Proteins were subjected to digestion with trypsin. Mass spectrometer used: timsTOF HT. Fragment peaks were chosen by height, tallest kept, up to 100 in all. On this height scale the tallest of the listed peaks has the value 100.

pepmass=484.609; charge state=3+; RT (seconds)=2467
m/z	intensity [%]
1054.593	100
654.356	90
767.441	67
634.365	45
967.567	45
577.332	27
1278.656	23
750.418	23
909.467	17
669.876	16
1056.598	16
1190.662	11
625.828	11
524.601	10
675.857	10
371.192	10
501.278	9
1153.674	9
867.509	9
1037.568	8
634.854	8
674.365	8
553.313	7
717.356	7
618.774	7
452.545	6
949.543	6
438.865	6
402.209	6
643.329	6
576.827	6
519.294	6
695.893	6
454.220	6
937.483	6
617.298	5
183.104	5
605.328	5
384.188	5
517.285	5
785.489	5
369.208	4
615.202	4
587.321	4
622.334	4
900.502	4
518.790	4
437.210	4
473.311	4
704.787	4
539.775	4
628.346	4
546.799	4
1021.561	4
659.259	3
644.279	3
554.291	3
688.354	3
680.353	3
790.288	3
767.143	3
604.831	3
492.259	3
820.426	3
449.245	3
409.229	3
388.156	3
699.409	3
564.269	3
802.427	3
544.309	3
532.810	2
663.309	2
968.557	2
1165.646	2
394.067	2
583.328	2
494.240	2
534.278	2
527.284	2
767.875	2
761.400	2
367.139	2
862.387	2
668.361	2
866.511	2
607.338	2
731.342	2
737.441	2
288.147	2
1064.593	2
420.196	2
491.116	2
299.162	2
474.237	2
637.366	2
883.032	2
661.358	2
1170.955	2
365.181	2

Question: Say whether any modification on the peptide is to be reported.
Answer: No reportable modification.

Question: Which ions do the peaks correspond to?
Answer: 1054.593 (y9), 654.356 (y5), 767.441 (y6), 634.365 (y11 2+), 967.567 (y8), 577.332 (y10 2+), 750.418 (y6-NH3), 669.876 (y12 2+), 625.828 (y11-NH3 2+), 1153.674 (y10), 1037.568 (y9-NH3), 553.313 (y4), 949.543 (y8-H2O), 519.294 (y9-NH3 2+), 518.790 (y9-H2O 2+), 449.245 (y3-NH3), 968.557 (b10-H2O), 668.361 (b7-NH3), 866.511 (y7), 661.358 (y12-NH3 2+)

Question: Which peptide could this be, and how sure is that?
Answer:
* LANVSTVLTSKYR - firm, 99%

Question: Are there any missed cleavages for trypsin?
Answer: 1 (after K11).